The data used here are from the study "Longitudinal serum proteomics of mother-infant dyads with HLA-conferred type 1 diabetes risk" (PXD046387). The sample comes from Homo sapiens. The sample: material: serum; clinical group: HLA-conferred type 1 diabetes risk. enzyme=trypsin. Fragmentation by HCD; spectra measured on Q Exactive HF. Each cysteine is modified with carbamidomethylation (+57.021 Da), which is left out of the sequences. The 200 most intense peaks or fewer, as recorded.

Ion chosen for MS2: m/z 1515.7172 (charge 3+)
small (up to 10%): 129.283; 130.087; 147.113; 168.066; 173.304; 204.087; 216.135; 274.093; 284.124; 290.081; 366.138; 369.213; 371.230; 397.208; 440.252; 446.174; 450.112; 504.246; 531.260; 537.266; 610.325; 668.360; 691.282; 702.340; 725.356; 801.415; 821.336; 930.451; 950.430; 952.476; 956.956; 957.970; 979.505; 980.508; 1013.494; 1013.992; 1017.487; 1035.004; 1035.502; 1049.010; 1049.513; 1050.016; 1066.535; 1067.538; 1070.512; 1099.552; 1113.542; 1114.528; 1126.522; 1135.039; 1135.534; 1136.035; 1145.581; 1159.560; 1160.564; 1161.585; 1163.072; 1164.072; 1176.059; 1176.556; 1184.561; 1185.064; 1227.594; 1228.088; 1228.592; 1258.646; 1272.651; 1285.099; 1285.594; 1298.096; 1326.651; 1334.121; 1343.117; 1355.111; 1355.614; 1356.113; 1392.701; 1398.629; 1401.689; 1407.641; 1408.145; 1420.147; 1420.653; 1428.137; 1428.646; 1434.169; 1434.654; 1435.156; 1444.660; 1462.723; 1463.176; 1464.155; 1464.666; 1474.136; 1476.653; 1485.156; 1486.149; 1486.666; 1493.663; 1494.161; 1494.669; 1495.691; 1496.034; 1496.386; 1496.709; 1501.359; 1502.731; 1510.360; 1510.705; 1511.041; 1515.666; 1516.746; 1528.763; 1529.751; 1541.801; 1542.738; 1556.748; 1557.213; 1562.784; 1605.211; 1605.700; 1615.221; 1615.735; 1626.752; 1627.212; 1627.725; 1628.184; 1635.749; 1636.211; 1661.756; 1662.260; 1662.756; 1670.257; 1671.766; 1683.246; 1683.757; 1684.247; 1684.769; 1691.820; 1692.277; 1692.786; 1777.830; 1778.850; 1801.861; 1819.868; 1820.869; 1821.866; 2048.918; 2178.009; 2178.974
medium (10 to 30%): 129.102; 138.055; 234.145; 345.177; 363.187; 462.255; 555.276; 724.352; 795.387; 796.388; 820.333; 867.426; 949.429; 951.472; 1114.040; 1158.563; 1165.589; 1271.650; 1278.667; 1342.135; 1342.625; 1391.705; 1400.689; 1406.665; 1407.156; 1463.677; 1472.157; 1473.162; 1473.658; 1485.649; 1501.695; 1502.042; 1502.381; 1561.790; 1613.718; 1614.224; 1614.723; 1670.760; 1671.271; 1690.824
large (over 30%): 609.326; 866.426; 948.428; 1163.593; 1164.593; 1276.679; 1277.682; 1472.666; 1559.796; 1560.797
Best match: no confident match
Measured neutral mass: 4544.130 Da